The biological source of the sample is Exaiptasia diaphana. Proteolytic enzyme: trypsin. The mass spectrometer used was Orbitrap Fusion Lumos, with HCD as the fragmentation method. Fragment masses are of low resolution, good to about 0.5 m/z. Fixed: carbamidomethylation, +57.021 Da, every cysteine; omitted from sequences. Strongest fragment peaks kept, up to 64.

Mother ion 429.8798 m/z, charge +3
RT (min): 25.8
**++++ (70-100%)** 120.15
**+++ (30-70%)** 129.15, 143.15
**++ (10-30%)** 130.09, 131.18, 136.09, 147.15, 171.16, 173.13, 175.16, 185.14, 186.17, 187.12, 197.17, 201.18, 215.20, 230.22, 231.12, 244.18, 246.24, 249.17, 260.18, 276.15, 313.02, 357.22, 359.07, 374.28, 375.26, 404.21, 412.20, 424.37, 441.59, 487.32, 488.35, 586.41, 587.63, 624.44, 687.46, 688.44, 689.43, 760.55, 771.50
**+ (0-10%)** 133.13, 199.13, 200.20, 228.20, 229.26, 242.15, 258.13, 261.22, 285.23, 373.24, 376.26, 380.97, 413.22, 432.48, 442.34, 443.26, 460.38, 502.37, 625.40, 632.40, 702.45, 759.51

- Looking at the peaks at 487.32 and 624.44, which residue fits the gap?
  The residue matching the gap of 137.12 is histidine (H), residue mass 137.06.

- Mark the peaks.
  175.16,y1 +R
246.24,y2 +A
374.28,y3 +Q
487.32,y4 +I
624.44,y5 +H
313.02,y5++
771.50,y6 +F
228.20,y2-H2O
357.22,y3-NH3
120.15,immonium F
488.35,y4 isotope
625.40,y5 isotope

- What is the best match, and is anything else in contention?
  {"ICDQFHIQAR": "99%"}

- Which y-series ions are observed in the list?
  y1, y2, y3, y4, y5 and y6.

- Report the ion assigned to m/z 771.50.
  At m/z 771.50: y6, corresponding to the last 6 residues (FHIQAR), charge 1+.